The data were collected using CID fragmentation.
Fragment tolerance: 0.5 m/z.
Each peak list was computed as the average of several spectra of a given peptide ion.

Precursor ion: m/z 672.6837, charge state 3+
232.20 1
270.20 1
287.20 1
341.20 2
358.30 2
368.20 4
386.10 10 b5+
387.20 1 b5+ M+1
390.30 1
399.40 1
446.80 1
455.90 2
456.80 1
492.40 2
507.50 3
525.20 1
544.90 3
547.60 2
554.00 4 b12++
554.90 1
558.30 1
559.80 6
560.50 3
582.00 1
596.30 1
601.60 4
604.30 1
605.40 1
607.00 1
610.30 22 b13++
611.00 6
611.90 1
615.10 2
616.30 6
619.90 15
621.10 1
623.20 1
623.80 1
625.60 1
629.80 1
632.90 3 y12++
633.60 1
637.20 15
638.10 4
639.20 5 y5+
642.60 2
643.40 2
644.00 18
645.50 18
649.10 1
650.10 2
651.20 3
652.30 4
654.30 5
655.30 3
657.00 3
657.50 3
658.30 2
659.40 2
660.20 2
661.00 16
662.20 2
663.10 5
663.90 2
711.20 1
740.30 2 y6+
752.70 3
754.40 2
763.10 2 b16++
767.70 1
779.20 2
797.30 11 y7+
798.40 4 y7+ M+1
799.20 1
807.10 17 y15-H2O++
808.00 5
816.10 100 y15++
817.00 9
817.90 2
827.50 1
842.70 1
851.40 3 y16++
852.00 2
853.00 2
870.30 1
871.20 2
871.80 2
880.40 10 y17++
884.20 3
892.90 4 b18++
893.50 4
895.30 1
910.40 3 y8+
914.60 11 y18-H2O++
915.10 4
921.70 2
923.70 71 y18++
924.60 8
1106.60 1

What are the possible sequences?
AVSGAPLRPGTVLGTM(ox)EMGR
Probability correct: 95%

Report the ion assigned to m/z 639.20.
That peak, m/z 639.20, is y5+: the last 5 residues (MEMGR), charge 1+.

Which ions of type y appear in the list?
y5, y6, y7, y8, y12, y15, y16, y17 and y18.

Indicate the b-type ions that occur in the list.
b5, b12, b13, b16 and b18.

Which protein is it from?
Aflatoxin B1 aldehyde reductase member 2 (Akr7a2, Q8CG45), residues 38 to 57.